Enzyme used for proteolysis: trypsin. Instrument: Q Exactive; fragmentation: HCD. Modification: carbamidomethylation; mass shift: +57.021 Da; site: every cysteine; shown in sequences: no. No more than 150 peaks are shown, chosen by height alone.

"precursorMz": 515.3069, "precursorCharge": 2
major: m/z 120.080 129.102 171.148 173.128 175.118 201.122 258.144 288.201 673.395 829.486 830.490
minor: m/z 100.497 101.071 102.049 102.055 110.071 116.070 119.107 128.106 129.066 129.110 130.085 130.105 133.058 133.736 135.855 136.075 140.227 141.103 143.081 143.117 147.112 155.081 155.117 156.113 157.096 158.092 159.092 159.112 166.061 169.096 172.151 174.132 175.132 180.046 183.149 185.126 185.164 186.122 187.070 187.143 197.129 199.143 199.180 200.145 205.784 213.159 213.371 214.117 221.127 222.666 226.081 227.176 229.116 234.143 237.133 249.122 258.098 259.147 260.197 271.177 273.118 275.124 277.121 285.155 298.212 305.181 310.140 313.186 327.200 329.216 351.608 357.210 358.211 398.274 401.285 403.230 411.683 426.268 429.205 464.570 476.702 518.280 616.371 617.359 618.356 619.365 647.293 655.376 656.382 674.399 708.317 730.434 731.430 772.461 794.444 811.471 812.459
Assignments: 173.128 [a2]; 829.486 [y8]; 673.395 [y6]; 830.490 [y8 iso1]; 129.102 [internal-GV-28]; 201.122 [b2]; 258.144 [b3]; 175.118 [y1]; 288.201 [y2]; 674.399 [y6 iso1]; 174.132 [a2 iso1]; 772.461 [y7]; 101.071 [Imm-Q]; 214.117 [internal-GVG]; 157.096 [internal-GV]; 271.177 [y2-17]; 273.118 [internal-GSQ]; 812.459 [y8-17]; 616.371 [y5]; 158.092 [y1-17]; 329.216 [a4]; 811.471 [y8-18]; 327.200 [internal-IGVG]; 401.285 [y3]; 130.105 [internal-GV-28 iso1]; 259.147 [b3 iso1]; 357.210 [b4]; 227.176 [internal-IL]; 199.180 [internal-IL-28]
Call: SIGVGSQILR
Reliability: 0.99
Alternatives: none found
Explained intensity: 61%
Cleavages seen: 7 of 9
Measured neutral mass: 1028.599 Da